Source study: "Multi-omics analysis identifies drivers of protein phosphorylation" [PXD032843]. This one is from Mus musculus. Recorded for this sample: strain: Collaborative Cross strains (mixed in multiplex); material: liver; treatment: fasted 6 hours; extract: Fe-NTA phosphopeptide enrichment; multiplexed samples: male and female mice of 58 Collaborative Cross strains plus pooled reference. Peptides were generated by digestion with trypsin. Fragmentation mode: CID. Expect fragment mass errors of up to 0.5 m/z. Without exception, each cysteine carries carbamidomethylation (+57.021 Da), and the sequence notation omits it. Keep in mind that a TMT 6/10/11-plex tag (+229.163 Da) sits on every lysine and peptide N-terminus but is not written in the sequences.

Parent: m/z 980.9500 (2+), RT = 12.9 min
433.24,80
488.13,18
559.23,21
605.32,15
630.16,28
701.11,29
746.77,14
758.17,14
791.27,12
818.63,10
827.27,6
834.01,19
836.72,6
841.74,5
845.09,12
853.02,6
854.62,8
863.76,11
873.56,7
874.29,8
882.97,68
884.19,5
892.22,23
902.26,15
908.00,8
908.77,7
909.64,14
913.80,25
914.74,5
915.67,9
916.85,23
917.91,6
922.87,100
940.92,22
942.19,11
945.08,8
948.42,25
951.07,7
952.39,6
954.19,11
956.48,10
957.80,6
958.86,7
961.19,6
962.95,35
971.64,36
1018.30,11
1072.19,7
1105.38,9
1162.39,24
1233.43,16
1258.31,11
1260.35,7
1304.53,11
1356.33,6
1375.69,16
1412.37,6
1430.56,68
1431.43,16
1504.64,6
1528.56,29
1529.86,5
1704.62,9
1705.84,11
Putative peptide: EEAAAGSGS(+79.97)TGEGDGK
P(correct): 80%
Close rivals: EEAAAGSGST(+79.97)GEGDGK (prob. 15%)
Source protein: 26S proteasome non-ATPase regulatory subunit 3 (Psmd3, P14685)
Protein positions: 37-52
Annotation, taking the likeliest candidate: 433.24: y2, 488.13: b2, 559.23: b3, 605.32: y4, 630.16: b4, 701.11: b5, 758.17: b6, 791.27: y6, 827.27: b7-18, 845.09: b7, 874.29: y7-18 or a8, 892.22: y7, 902.26: b8, 961.19: y8-98, 971.64: precursor-18(2+), 1018.30: y9-98, 1072.19: b10-98, 1105.38: y10-98, 1162.39: y11-98, 1233.43: y12-98, 1258.31: b12-98, 1260.35: y11, 1304.53: y13-98, 1356.33: b12, 1375.69: y14-98, 1430.56: b14-98, 1431.43: b14-98 M+1, 1504.64: y15-98, 1528.56: b14